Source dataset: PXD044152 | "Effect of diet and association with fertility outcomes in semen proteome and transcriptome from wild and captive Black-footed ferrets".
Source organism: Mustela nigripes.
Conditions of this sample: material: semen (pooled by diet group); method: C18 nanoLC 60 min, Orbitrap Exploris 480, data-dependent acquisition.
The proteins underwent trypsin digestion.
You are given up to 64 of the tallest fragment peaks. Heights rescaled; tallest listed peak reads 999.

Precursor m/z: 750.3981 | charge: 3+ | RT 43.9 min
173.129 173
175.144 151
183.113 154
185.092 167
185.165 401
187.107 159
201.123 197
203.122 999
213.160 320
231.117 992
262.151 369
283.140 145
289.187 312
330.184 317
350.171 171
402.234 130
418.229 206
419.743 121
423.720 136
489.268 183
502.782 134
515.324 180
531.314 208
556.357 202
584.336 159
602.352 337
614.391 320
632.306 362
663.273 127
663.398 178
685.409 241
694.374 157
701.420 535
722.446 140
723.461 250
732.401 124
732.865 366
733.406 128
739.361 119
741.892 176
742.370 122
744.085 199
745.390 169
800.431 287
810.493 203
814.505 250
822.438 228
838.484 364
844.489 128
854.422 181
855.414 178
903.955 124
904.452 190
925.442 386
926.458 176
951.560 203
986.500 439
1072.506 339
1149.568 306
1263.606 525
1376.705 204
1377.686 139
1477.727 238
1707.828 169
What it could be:
  VMVIVTETLNYWDEGVRPK (prob. 0.90)
Modifications: none | Monoisotopic mass: 2248.1562 Da | Precursor error: +7.2 ppm | Matched intensity: 37% | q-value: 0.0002 | Order not fixed by the main ion series: V1-M2, T6-E7, G15-K19
What each peak is:
* 203.122 = a2
* 231.117 = b2
* 1263.606 = y10
* 986.500 = y8
* 632.306 = y10²⁺
* 330.184 = b3
* 1149.568 = y9
* 800.431 = y7
* 685.409 = y6
* 1477.727 = y12
* 1376.705 = y11
* 556.357 = y5
* 904.452 = y15²⁺+i
* 854.422 = y14²⁺
* 1707.828 = y14
* 903.955 = y15²⁺
* 739.361 = y12²⁺